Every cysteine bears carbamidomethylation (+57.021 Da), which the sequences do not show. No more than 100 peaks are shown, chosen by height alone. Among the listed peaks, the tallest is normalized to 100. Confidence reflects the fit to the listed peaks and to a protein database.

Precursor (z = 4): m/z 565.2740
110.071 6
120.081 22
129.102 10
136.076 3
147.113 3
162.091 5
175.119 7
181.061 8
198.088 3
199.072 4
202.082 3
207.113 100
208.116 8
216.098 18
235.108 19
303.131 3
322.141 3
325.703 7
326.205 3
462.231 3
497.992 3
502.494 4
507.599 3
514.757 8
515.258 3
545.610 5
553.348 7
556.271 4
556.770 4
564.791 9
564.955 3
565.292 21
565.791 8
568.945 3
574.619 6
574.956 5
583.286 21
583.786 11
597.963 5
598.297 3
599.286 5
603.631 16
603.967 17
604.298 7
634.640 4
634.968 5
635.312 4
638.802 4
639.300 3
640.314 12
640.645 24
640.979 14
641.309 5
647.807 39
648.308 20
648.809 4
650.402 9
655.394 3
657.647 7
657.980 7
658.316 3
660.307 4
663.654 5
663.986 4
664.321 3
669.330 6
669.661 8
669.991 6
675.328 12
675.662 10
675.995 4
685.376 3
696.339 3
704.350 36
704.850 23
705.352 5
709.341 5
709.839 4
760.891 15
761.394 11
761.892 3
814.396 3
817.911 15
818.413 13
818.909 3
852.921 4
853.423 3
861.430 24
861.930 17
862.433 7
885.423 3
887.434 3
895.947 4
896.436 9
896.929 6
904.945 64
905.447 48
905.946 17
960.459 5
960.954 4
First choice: SFSQSSNLIEHCRIHTGER 0.99
Modified residues: only the fixed ones
Calculated monoisotopic mass: 2257.0658 Da
Precursor mass error: +0.5 ppm
Bond coverage: 13 of 18
Precursor neutral mass: 2257.067 Da
Assignments:
110.071  imm(H)
120.081  imm(F)
175.119  y1
198.088  int SQ-H2O
202.082  int SN
207.113  a2
208.116  a2 isotope
216.098  int SQ
235.108  b2
303.131  int SQS
322.141  b3
462.231  y4
507.599  y12+++
514.757  y8++
515.258  y8++ isotope
545.610  y13+++
574.619  y14+++
574.956  y14+++ isotope
583.286  y9++
583.786  y9++ isotope
599.286  y5
603.631  y15+++
603.967  y15+++ isotope
604.298  y15+++ 2nd isotope
638.802  y10-H2O++
639.300  y10-H2O++ isotope
647.807  y10++
648.308  y10++ isotope
648.809  y10++ 2nd isotope
675.328  y17+++
675.662  y17+++ isotope
675.995  y17+++ 2nd isotope
704.350  y11++
704.850  y11++ isotope
705.352  y11++ 2nd isotope
760.891  y12++
761.394  y12++ isotope
761.892  y12++ 2nd isotope
817.911  y13++
818.413  y13++ isotope
818.909  y13++ 2nd isotope
852.921  y14-NH3++
853.423  y14-NH3++ isotope
861.430  y14++
861.930  y14++ isotope
862.433  y14++ 2nd isotope
895.947  y15-H2O++
896.436  y15-NH3++
904.945  y15++
905.447  y15++ isotope
905.946  y15++ 2nd isotope
960.459  y16-NH3++
960.954  y16-NH3++ isotope

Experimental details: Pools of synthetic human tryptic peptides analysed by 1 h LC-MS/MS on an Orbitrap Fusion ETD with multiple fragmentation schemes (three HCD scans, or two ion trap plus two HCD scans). Sample details: run type: standard. The experiment used HCD for fragmentation. Source: synthetic peptides.